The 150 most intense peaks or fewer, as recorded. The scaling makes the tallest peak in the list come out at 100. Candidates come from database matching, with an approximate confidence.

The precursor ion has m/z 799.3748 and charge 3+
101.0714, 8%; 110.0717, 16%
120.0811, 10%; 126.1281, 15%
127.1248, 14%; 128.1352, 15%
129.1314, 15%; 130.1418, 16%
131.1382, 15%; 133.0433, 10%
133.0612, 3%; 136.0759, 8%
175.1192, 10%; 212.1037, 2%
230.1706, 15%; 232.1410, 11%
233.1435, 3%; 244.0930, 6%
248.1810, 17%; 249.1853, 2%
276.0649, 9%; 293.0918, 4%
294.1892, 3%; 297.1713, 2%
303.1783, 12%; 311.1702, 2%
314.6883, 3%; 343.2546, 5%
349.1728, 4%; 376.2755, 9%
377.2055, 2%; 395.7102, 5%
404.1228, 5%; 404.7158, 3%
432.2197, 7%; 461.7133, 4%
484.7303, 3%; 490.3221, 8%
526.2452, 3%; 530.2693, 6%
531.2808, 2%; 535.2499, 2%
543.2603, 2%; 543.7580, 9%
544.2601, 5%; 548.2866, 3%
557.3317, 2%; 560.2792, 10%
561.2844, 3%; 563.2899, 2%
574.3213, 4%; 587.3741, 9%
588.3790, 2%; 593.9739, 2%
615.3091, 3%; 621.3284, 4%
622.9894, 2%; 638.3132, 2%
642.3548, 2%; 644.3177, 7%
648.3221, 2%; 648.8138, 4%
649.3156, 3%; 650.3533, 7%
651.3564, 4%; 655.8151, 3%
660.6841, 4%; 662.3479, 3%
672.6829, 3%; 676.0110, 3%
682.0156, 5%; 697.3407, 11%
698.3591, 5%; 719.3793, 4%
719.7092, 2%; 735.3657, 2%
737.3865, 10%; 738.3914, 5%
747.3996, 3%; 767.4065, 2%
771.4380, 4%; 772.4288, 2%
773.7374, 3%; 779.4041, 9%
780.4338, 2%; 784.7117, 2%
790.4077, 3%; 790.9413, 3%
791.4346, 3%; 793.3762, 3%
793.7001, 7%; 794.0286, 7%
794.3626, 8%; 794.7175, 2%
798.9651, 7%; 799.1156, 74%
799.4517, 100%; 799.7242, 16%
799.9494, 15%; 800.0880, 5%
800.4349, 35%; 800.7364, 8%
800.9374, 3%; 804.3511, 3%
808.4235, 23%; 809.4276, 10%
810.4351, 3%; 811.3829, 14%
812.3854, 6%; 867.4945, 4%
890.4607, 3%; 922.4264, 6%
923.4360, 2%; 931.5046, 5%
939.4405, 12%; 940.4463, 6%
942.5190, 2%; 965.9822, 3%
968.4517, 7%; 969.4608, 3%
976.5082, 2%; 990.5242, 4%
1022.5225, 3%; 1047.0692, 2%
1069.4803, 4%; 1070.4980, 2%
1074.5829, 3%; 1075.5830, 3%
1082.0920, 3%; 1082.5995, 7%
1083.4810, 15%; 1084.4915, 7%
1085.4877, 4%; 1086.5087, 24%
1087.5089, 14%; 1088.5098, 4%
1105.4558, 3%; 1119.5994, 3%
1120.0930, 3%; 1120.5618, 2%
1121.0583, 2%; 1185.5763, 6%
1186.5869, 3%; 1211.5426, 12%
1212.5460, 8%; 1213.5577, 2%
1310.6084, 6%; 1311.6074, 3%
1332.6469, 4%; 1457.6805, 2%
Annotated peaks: 175.1192 (y1) | 303.1783 (y2) | 432.2197 (y3) | 560.2792 (y4) | 697.3407 (y5) | 349.1728 (y5²⁺) | 811.3829 (y6) | 939.4405 (y7) | 1086.5087 (y8) | 543.7580 (y8²⁺) | 1185.5763 (y9) | 343.2546 (b1) | 490.3221 (b2) | 650.3533 (b3) | 737.3865 (b4) | 808.4235 (b5) | 968.4517 (b6) | 1083.4810 (b7) | 1211.5426 (b8) | 1310.6084 (b9) | 1457.6805 (b10) | 461.7133 (y7-NH3²⁺) | 1069.4803 (y8-NH3) | 535.2499 (y8-NH3²⁺) | 648.3221 (y10-H2O²⁺) | 648.8138 (y10-NH3²⁺) | 719.3793 (b4-H2O) | 790.4077 (b5-H2O) | 780.4338 (a5) | 793.3762 (p-H2O³⁺) | 793.7001 (p-NH3³⁺) | 244.0930 (int. DQ) | 276.0649 (int. C[+57.0215]D) | 404.1228 (int. C[+57.0215]DQ) | 101.0714 (imm(Q)) | 110.0717 (imm(H)) | 120.0811 (imm(F)) | 133.0433 (imm(C(cam))) | 230.1706 (intact tag) | 126.1281 (reporter) | 127.1248 (reporter) | 128.1352 (reporter) | 129.1314 (reporter) | 130.1418 (reporter) | 131.1382 (reporter) | 544.2601 (y8²⁺+i) | 561.2844 (y4+i) | 649.3156 (y10-NH3²⁺+i) | 651.3564 (b3+i) | 738.3914 (b4+i) | 794.0286 (p-NH3³⁺+i) | 794.3626 (p-NH3³⁺+2i) | 809.4276 (b5+i) | 810.4351 (b5+2i) | 812.3854 (y6+i) | 940.4463 (y7+i) | 969.4608 (b6+i) | 1084.4915 (b7+i) | 1085.4877 (b7+2i) | 1087.5089 (y8+i) | 1088.5098 (y8+2i) | 1186.5869 (y9+i) | 1212.5460 (b8+i) | 1213.5577 (b8+2i) | 1311.6074 (b9+i)
Candidates, best first:
  [+229.1629]-LFC[+57.0215]SAC[+57.0215]DQVFQNHQEQR	0.99
Modifications: a TMT 6/10/11-plex tag on the N-terminus, carbamidomethylation on C3 and carbamidomethylation on C6
Elemental formula: C98[13C]4H155N30[15N]O32S2
Calculated mass: 2395.1000 Da
Error: +1.1 ppm
Intensity explained: 49%
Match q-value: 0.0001
From protein: tRNA endonuclease ANKZF1 (Ankzf1, Q66H85)
Observed mass: 2395.103 Da

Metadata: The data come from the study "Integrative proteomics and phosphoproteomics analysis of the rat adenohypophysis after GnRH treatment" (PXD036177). Taxon: Rattus norvegicus. Sample conditions: material: adenohypophysis; multiplexed conditions: negative control and GnRH (gonadorelin) treated. Protein cleavage by trypsin. Mass spectrometer: Q Exactive HF. Fragmentation method: HCD.